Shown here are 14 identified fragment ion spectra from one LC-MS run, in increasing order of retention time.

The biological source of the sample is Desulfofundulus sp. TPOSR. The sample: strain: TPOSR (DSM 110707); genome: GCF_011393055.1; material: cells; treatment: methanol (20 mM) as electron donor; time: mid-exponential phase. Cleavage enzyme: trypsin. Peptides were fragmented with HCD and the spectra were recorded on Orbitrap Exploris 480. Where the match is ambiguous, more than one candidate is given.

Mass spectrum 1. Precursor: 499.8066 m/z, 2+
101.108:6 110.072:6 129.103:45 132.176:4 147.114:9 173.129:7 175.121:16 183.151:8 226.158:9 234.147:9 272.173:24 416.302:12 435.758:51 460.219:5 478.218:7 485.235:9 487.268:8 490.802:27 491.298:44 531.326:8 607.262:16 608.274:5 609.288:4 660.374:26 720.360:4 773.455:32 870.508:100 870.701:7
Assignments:
175.121	y1+ +R
416.302	y3+ +LK
531.326	y4+ +D
660.374	y5+ +E
773.455	y6+ +L
870.508	y7+ +P
435.758	y7++
226.158	b2+ +KP
101.108	a1+
490.802	precursor-H2O++
491.298	precursor-NH3++
Potential peptides:
1. KPLEDLKR: confident
Explained intensity: 65%
Bonds covered: 6 of 7
Protein match: Radical SAM superfamily protein (SAMN02745219_00382, A0A1M6BBW2)
Neutral mass: 997.599 Da

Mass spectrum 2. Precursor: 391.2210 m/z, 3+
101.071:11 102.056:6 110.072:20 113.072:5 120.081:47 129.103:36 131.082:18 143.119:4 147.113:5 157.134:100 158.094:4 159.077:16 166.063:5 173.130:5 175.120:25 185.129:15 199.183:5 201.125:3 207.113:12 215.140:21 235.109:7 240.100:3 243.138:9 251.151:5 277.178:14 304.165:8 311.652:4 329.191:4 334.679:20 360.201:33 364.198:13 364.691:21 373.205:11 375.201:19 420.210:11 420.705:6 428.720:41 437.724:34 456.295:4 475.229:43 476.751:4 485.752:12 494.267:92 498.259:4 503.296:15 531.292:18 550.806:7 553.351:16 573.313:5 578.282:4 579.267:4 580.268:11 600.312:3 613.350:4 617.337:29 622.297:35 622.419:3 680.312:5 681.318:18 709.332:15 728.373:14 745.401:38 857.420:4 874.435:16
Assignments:
175.120	y1+ +R
304.165	y2+ +E
375.201	y3+ +A
503.296	y4+ +K
617.337	y5+ +N
745.401	y6+ +Q
373.205	y6++
874.435	y7+ +E
437.724	y7++
494.267	y8++ +L
550.806	y9++ +I
185.129	b2+ +AI
158.094	y1-NH3+
600.312	y5-NH3+
728.373	y6-NH3+
364.198	y6-H2O++
364.691	y6-NH3++
857.420	y7-NH3+
428.720	y7-H2O++
485.752	y8-NH3++
157.134	a2+
101.071	immonium Q
102.056	immonium E
Potential peptides:
1. AILEQNKAER: confident
Explained intensity: 51%
Bonds covered: 9 of 9
Protein match: Putative DeoR family transcriptional regulator, stage III sporulation protein D (SAMN02745219_02071, A0A1M6HPK6)
Neutral mass: 1170.641 Da

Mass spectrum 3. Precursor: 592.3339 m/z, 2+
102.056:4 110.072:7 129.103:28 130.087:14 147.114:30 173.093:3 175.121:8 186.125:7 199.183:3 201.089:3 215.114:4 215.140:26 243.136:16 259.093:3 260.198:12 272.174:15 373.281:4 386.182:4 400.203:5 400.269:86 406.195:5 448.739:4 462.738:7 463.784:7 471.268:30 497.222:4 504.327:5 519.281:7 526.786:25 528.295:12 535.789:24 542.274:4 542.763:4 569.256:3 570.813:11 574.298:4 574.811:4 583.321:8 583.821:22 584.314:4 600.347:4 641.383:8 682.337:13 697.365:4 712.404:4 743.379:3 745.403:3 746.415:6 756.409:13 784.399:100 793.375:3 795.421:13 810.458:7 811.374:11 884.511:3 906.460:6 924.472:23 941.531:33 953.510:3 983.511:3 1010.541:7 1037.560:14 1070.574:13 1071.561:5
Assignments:
147.114	y1+ +K
260.198	y2+ +I
373.281	y3+ +L
504.327	y4+ +M
641.383	y5+ +H
756.409	y6+ +D
884.511	y7+ +K
941.531	y8+ +G
471.268	y8++
1070.574	y9+ +E
535.789	y9++
243.136	b2+ +IE
811.374	b7+
406.195	b7++
924.472	b8+ +L
462.738	b8++
1037.560	b9+ +I
519.281	b9++
129.103	y1-H2O+
130.087	y1-NH3+
526.786	y9-H2O++
793.375	b7-H2O+
906.460	b8-H2O+
215.140	a2+
583.321	precursor-H2O++
583.821	precursor-NH3++
186.125	int. GK
497.222	int. DHML
102.056	immonium E
110.072	immonium H
Potential peptides:
1. IEGKDHMLIK: confident
Explained intensity: 53%
Bonds covered: 9 of 9
Protein match: Phenylacetate-coenzyme A ligase (SAMN02745219_00225, A0A1M6APC6)
Neutral mass: 1182.653 Da

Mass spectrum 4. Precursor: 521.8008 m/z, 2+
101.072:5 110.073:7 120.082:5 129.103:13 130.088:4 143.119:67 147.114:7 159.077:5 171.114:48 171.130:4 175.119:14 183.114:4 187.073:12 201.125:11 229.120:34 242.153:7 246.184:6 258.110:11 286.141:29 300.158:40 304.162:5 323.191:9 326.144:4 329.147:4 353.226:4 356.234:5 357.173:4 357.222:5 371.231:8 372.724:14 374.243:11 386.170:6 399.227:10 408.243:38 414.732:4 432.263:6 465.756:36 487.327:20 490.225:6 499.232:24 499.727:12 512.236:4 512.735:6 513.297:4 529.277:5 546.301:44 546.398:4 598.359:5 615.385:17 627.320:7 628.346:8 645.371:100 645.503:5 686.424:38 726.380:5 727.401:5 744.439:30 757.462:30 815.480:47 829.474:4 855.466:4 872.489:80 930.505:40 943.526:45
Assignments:
147.114	y1+ +K
246.184	y2+ +V
374.243	y3+ +Q
487.327	y4+ +L
615.385	y5+ +Q
686.424	y6+ +A
757.462	y7+ +A
872.489	y8+ +D
943.526	y9+ +A
171.114	b2+ +VA
286.141	b3+ +D
129.103	y1-H2O+
130.088	y1-NH3+
356.234	y3-H2O+
598.359	y5-NH3+
855.466	y8-NH3+
143.119	a2+
258.110	int. ADA
329.147	int. ADAA
386.170	int. DAAQ
101.072	immonium Q
Potential peptides:
1. VADAAQLQVK: confident
Explained intensity: 41%
Bonds covered: 9 of 9
Neutral mass: 1041.587 Da

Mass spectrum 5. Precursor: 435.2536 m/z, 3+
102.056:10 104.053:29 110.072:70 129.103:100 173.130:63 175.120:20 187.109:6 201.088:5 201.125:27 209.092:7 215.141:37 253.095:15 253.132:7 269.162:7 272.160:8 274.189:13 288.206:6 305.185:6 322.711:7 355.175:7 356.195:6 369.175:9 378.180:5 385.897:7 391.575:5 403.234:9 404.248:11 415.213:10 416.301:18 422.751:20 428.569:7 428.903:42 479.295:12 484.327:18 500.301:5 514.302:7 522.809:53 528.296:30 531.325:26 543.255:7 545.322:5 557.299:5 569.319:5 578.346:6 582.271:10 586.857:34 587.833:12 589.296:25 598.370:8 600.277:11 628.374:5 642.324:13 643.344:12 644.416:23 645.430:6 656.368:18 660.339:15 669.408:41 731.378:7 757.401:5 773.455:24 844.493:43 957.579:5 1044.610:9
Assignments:
175.120	y1+ +R
288.206	y2+ +L
416.301	y3+ +K
531.325	y4+ +D
644.416	y5+ +L
322.711	y5++
773.455	y6+ +E
844.493	y7+ +A
422.751	y7++
957.579	y8+ +L
479.295	y8++
1044.610	y9+ +S
522.809	y9++
586.857	y10++ +K
391.575	y10+++
660.339	b6+
514.302	y4-NH3+
578.346	y10-NH3++
272.160	int. SLA
102.056	immonium E
104.053	immonium M
Potential peptides:
1. MKSLAELDKLR: confident
Explained intensity: 34%
Bonds covered: 10 of 10
Protein match: NAD(P)-dependent iron-only hydrogenase iron-sulfur protein (SAMN02745219_01252, A0A1M6EMS8)
Neutral mass: 1302.739 Da

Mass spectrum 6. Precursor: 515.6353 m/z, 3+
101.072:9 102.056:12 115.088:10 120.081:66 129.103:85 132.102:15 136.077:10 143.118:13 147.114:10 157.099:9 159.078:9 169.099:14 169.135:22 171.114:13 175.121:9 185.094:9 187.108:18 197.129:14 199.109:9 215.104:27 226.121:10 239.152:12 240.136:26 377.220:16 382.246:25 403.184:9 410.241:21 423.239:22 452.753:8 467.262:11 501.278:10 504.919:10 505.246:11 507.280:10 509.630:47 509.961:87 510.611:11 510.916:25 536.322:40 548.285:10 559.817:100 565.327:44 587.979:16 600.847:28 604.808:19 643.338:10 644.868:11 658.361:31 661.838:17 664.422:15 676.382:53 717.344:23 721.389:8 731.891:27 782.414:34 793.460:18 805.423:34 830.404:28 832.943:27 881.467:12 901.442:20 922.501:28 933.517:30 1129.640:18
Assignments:
175.121	y1+ +R
423.239	y3+ +FT
536.322	y4+ +L
664.422	y5+ +K
793.460	y6+ +E
922.501	y7+ +E
559.817	y9++ +PV
644.868	y11++ +GI
881.467	b8+
452.753	y7-H2O++
239.152	b2-H2O+
240.136	b2-NH3+
410.241	b4-NH3+
101.072	a1+
509.630	precursor-H2O+++
509.961	precursor-NH3+++
102.056	immonium E
120.081	immonium F
Potential peptides:
1. QKGIPVEEKLFTR: confident
Explained intensity: 37%
Bonds covered: 8 of 12
Protein match: Branched-chain-amino-acid aminotransferase (ilvE, A0A1M6E5K7)
Neutral mass: 1543.884 Da

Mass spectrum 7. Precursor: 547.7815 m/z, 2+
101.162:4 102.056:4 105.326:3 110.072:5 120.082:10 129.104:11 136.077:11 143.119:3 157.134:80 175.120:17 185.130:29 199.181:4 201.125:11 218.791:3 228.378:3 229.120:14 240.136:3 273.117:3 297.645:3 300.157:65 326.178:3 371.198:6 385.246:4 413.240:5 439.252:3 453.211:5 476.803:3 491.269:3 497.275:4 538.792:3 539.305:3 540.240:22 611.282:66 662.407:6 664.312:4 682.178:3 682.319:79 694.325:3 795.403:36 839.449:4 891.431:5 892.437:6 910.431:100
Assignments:
175.120	y1+ +R
453.211	y3+ +YD
540.240	y4+ +S
611.282	y5+ +A
682.319	y6+ +A
795.403	y7+ +L
910.431	y8+ +D
185.130	b2+ +AI
300.157	b3+ +D
413.240	b4+ +L
664.312	y6-H2O+
157.134	a2+
385.246	a4+
201.125	int. ID-CO
229.120	int. ID
136.077	immonium Y
Potential peptides:
1. AIDLAASYDR: confident
Explained intensity: 83%
Bonds covered: 7 of 9
Protein match: D-alanine--D-alanine ligase (ddl, A0A1M6G5H6)
Neutral mass: 1093.548 Da

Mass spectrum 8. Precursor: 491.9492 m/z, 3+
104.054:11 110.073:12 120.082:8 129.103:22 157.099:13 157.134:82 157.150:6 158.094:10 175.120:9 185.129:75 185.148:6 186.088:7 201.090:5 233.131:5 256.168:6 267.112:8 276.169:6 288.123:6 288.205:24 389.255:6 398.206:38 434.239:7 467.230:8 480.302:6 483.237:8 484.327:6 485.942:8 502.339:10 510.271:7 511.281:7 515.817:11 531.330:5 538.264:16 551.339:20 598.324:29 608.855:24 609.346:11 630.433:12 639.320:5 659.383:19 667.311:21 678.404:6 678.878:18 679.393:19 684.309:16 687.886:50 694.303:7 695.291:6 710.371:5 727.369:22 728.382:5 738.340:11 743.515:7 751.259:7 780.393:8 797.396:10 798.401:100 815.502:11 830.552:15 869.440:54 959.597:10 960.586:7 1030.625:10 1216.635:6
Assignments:
175.120	y1+ +R
276.169	y2+ +T
389.255	y3+ +I
502.339	y4+ +I
630.433	y5+ +K
743.515	y6+ +I
830.552	y7+ +S
959.597	y8+ +E
480.302	y8++
1030.625	y9+ +A
515.817	y9++
551.339	y10++ +A
608.855	y11++ +D
659.383	y12++ +T
687.886	y13++ +G
157.099	b2+ +VG
158.094	y1-NH3+
484.327	y4-H2O+
678.878	y13-H2O++
129.103	a2+
485.942	precursor-H2O+++
288.123	int. TDA
Potential peptides:
1. VGTDAAESIKIITR: confident
Explained intensity: 29%
Bonds covered: 13 of 13
Protein match: Isocitrate dehydrogenase (NAD+) (SAMN02745219_02406, A0A1M6ISS6)
Neutral mass: 1472.826 Da

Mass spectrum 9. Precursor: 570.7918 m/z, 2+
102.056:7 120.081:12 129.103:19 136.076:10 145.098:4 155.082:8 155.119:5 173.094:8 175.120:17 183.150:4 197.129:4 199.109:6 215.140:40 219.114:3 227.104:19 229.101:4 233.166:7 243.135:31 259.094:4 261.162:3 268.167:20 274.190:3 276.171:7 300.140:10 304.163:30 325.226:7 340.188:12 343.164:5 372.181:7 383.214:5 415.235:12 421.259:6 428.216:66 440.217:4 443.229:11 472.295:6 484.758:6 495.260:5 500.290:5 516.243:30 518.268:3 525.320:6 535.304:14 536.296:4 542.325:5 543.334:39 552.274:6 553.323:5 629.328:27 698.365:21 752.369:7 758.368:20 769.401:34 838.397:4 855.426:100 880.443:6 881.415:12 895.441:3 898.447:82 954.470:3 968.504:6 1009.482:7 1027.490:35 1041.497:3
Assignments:
175.120	y1+ +R
274.190	y2+ +V
421.259	y3+ +F
535.304	y4+ +N
698.365	y5+ +Y
769.401	y6+ +A
898.447	y7+ +E
1027.490	y8+ +E
243.135	b2+ +IE
372.181	b3+ +E
518.268	y4-NH3+
752.369	y6-NH3+
880.443	y7-H2O+
881.415	y7-NH3+
1009.482	y8-H2O+
215.140	a2+
102.056	immonium E
120.081	immonium F
136.076	immonium Y
Potential peptides:
1. IEEAYNFVR: confident
Explained intensity: 38%
Bonds covered: 8 of 8
Protein match: Small ribosomal subunit protein uS2 (rpsB, A0A1M6B2R9)
Neutral mass: 1139.569 Da

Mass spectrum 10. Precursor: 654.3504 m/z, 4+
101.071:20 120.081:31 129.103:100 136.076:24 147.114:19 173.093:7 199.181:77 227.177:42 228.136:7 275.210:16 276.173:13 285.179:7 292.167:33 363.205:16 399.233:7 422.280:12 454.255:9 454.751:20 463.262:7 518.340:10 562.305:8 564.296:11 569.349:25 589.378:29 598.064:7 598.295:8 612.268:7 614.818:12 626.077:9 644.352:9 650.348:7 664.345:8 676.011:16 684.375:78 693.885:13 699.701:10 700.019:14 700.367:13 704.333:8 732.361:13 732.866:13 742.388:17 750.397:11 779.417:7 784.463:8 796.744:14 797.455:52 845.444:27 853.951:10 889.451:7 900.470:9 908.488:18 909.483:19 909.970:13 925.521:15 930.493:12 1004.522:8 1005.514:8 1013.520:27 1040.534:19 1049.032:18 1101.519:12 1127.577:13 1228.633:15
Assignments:
147.114	y1+ +K
275.210	y2+ +K
422.280	y3+ +F
569.349	y4+ +F
285.179	y4++
684.375	y5+ +D
797.455	y6+ +I
399.233	y6++
925.521	y7+ +Q
463.262	y7++
1040.534	y8+ +D
1127.577	y9+ +S
564.296	y9++
1228.633	y10+ +T
614.818	y10++
626.077	y22++++
129.103	y1-H2O+
908.488	y7-NH3+
454.255	y7-H2O++
454.751	y7-NH3++
101.071	immonium Q
120.081	immonium F
136.076	immonium Y
Potential peptides:
1. LVYQAPDTGEKAITSDQIDFFKK: probable
Explained intensity: 47%
Bonds covered: 11 of 22
Protein match: NADH-quinone oxidoreductase subunit NuoF (nuoF, A0A6N7ILX3)
Neutral mass: 2613.372 Da

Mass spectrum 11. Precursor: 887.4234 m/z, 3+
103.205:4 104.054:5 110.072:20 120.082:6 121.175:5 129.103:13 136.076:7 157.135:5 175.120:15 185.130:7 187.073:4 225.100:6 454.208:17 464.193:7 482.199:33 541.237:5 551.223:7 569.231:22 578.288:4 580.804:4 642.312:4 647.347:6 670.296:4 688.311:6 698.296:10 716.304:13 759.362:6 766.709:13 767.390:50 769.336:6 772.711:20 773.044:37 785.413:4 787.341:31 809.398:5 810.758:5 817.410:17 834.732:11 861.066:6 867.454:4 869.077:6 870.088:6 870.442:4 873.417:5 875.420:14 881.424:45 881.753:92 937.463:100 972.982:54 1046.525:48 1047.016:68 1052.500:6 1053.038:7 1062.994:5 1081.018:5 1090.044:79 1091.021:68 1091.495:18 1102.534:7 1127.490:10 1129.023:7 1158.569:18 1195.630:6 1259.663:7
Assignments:
175.120	y1+ +R
809.398	y7+
767.390	y13++
937.463	y16++ +PNE
972.982	y17++ +A
1046.525	y18++ +F
1090.044	y19++ +S
1158.569	y20++ +H
834.732	y22+++ +GE
482.199	b5+
569.231	b6+ +S
716.304	b7+ +F
787.341	b8+ +A
1127.490	b11+ +PNE
1062.994	b20++
1081.018	y19-H2O++
464.193	b5-H2O+
551.223	b6-H2O+
698.296	b7-H2O+
769.336	b8-H2O+
454.208	a5+
541.237	a6+
688.311	a7+
881.424	precursor-H2O+++
881.753	precursor-NH3+++
187.073	int. GE
225.100	int. HS
104.054	immonium M
110.072	immonium H
120.082	immonium F
Potential peptides:
1. GTGEHSFAPNEPITREQMAAMMVR: probable
Explained intensity: 64%
Bonds covered: 10 of 23
Protein match: DUF4430 domain-containing protein (GFC01_06520, A0A6N7IPI9)
Neutral mass: 2659.248 Da

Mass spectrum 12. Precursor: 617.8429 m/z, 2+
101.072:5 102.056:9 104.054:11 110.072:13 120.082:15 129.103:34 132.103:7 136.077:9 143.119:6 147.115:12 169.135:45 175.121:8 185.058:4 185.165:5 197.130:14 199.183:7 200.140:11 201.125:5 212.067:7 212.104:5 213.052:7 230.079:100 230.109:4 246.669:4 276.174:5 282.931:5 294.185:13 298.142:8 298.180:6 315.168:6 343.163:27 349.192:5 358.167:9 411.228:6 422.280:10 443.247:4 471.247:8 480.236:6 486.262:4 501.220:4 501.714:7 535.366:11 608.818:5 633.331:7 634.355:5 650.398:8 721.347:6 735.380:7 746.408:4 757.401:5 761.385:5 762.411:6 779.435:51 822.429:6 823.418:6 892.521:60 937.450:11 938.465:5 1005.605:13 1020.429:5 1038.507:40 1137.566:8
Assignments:
147.115	y1+ +K
294.185	y2+ +F
422.280	y3+ +K
535.366	y4+ +I
650.398	y5+ +D
779.435	y6+ +E
892.521	y7+ +I
1005.605	y8+ +I
230.079	b2+ +DN
343.163	b3+ +I
471.247	b8++
129.103	y1-H2O+
276.174	y2-H2O+
762.411	y6-NH3+
212.067	b2-H2O+
213.052	b2-NH3+
315.168	a3+
486.262	int. EDIK
102.056	immonium E
120.082	immonium F
Potential peptides:
1. DNIIEDIKFK: confident
Explained intensity: 54%
Bonds covered: 8 of 9
Protein match: Nitrogen fixation protein NifU (SAMN02745219_02286, A0A1M6IDA3)
Neutral mass: 1233.671 Da

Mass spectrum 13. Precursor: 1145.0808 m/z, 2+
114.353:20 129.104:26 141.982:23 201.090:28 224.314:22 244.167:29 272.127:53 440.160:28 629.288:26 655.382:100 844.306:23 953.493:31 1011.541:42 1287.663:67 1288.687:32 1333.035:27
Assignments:
244.167	y2+ +PK
655.382	y6+
1011.541	y10+
1287.663	y12+ +FE
201.090	b2+ +AE
272.127	b3+ +A
129.104	y1-H2O+
629.288	b6-NH3+
Potential peptides:
1. AEAINFDQIFEGAVEPGKEPK: probable
Explained intensity: 64%
Bonds covered: 6 of 20
Protein match: CO-methylating acetyl-CoA synthase (SAMN02745219_00980, A0A1M6DN89)
Neutral mass: 2288.147 Da

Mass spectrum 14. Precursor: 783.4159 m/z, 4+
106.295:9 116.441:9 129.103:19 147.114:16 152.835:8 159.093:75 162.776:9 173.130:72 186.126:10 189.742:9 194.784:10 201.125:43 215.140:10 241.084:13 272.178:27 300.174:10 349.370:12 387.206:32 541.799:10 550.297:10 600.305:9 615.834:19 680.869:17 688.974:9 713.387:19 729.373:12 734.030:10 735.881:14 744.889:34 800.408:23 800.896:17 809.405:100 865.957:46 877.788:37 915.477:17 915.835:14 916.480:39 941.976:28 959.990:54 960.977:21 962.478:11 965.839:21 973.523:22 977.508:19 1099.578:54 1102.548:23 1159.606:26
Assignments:
147.114	y1+ +K
973.523	y8+
615.834	y11++ +ASV
744.889	y13++ +EE
809.405	y14++ +E
865.957	y15++ +I
916.480	y16++ +T
959.990	y17++ +S
1102.548	y20++ +GDL
877.788	y24+++
915.477	y25+++ +I
977.508	y26+++ +W
201.125	b2+ +SL
387.206	b3+ +W
1099.578	b10+
550.297	b10++
129.103	y1-H2O+
300.174	y5-NH3++
735.881	y13-H2O++
800.408	y14-H2O++
800.896	y14-NH3++
941.976	b17-H2O++
173.130	a2+
186.126	int. GK
215.140	int. TI
159.093	immonium W
Potential peptides:
1. SLWIGKELGDLSTIEEEASVDEIREAIK: probable
Explained intensity: 75%
Bonds covered: 13 of 27
Protein match: Acetyl-CoA synthetase (SAMN02745219_02866, A0A1M6KFQ1)
Neutral mass: 3129.634 Da